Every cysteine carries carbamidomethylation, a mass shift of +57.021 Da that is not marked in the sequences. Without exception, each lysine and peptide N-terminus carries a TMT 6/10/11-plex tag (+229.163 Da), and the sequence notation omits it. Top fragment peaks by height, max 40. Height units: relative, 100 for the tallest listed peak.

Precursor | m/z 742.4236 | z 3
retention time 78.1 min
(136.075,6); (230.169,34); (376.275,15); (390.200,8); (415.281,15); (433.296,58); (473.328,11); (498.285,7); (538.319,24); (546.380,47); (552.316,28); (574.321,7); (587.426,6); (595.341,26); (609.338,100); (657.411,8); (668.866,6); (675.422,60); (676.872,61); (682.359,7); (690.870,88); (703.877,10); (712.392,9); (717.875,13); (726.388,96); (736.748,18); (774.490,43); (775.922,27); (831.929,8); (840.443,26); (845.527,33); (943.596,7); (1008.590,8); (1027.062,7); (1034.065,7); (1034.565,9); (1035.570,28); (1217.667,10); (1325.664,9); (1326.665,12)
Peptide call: KLENCNYAVELGK - low, 50%; else KIENCNYAVELGK - low, 50%
Mass alone cannot separate the I and L versions.
Neutral mass: 2224.249 Da
Annotation (top candidate): 609.338 b6^2 | 726.388 b8^2 | 690.870 b7^2 | 675.422 y4 | 433.296 y2 | 546.380 y3 | 774.490 y5 | 230.169 cleaved tag | 845.527 y6 | 552.316 b5^2 | 775.922 b9^2 | 840.443 b10^2 | 736.748 precursor-17^3 | 376.275 y1 | 415.281 b3^2 | 717.875 b8-17^2 | 1217.667 b6 | 1008.590 y7 | 657.411 y4-18 | 831.929 b10-17^2 | 943.596 b4 | 682.359 b7-17^2 | 587.426 b1 | 136.075 immonium Y

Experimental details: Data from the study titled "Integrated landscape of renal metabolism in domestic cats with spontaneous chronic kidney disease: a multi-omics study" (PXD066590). Sample source (organism): Felis catus. Recorded for this sample: material: kidney cortex. Digestion enzyme: trypsin. Acquired on Orbitrap Fusion Lumos.